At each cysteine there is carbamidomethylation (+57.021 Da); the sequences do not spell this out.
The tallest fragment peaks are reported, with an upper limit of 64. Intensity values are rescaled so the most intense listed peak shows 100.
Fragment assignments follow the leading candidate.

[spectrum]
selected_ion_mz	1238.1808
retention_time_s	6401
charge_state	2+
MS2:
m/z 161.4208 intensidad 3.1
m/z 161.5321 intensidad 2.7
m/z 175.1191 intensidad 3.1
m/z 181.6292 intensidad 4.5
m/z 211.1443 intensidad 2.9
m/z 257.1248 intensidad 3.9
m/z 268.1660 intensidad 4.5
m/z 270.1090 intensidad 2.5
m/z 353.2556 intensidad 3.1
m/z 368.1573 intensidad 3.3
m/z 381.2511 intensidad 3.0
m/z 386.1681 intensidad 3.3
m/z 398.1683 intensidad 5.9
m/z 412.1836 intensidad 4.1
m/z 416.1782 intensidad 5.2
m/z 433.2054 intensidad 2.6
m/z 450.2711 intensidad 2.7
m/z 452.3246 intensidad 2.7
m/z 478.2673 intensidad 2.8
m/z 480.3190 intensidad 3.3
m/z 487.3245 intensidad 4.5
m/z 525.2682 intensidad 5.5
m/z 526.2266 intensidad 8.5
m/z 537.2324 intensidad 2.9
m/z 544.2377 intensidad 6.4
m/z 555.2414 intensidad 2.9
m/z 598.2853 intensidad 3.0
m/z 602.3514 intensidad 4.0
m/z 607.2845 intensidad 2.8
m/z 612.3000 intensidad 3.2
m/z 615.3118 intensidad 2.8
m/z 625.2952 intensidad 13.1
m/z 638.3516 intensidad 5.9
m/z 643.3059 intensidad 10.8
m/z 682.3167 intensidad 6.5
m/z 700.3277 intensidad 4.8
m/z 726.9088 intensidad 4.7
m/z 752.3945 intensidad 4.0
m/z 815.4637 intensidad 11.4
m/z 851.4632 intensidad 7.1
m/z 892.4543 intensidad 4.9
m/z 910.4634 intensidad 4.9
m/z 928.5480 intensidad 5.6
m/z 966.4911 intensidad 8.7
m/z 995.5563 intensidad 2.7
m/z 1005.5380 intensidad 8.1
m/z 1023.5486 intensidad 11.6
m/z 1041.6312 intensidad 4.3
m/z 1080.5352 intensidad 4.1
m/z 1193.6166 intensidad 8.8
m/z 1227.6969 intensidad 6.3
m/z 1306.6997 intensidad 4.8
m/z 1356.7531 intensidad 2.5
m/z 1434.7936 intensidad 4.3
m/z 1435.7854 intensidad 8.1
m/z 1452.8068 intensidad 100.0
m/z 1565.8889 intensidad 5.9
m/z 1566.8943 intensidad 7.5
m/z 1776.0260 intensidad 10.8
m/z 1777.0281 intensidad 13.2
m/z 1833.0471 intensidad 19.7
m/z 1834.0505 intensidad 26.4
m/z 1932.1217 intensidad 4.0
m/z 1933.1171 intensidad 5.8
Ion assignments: y4 (487.3245); y5 +D (602.3514); y7 +NV (815.4637); y8 +I (928.5480); y9 +I (1041.6312); y11 +GE (1227.6969); y14 +PGA (1452.8068); y14²⁺ (726.9088); y15 +I (1565.8889); y17 +PL (1776.0260); y18 +G (1833.0471); y19 +V (1932.1217); b5 (416.1782); b6 +Q (544.2377); b7 +V (643.3059); b8 +G (700.3277); b10 +PL (910.4634); b11 +I (1023.5486); y14-H2O (1434.7936); y14-NH3 (1435.7854); b3-H2O (270.1090); b5-H2O (398.1683); b6-H2O (526.2266); b7-H2O (625.2952); b8-H2O (682.3167); b10-H2O (892.4543); b11-H2O (1005.5380); a7 (615.3118); a11 (995.5563); PL internal (211.1443); GAQ internal (257.1248); GPL internal (268.1660); GPLI internal (381.2511); EGAQ internal (386.1681); PGAGE internal (412.1836); PGAGEI internal (525.2682); y15+i (1566.8943); y17+i (1777.0281); y18+i (1834.0505); y19+i (1933.1171)
First choice: GTEGAQVGPLIPGAGEIINVDNIIK (firm, 99%)
PTMs: none
Error: +3.6 ppm
Backbone bonds with an ion: 12 of 24
Observed mass: 2474.347 Da

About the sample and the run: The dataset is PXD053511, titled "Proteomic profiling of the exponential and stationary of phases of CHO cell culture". The sample material stems from Cricetulus griseus. Proteolysis: trypsin. MS instrument: Orbitrap Eclipse | fragmentation: HCD.